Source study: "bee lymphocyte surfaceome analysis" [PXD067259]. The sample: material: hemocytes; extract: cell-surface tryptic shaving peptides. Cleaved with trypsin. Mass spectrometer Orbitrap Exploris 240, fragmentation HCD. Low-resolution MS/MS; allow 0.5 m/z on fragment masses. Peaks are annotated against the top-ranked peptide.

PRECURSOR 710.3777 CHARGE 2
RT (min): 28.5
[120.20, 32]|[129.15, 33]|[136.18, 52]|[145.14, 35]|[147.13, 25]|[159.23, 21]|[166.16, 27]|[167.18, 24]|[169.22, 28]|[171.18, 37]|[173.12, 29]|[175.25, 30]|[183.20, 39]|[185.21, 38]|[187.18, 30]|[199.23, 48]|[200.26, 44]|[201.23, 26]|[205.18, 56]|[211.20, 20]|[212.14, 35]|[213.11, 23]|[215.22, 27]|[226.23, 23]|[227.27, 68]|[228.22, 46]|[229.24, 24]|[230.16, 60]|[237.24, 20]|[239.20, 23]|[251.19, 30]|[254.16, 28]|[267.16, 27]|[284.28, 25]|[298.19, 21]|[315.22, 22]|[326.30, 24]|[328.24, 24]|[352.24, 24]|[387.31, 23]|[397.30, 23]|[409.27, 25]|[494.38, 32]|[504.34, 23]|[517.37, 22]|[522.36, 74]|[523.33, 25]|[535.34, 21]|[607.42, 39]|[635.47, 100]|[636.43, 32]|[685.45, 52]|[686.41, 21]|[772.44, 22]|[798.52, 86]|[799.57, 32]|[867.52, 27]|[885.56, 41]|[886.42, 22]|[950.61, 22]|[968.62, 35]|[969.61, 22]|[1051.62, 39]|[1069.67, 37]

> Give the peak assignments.
205.18: y_2 | 535.34: y_5 | 171.18: b_2 | 284.28: b_3 | 522.36: b_5 | 635.47: b_6 | 798.52: b_7 | 885.56: b_8 | 315.22: y_3-H2O | 517.37: y_5-H2O | 504.34: b_5-H2O | 867.52: b_8-H2O | 968.62: b_9-H2O | 1069.67: b_10-H2O | 136.18: imm(Y) | 523.33: b_5 isotope | 636.43: b_6 isotope | 799.57: b_7 isotope | 886.42: b_8 isotope | 969.61: b_9-H2O isotope

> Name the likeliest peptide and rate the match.
IGLTHLYSTTQVS
Confidence in the match: confident, 99%

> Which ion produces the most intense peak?
m/z: 635.47 | Ion: b_6 | Description: the first 6 residues (IGLTHL), charge 1+

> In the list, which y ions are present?
y2 and y5.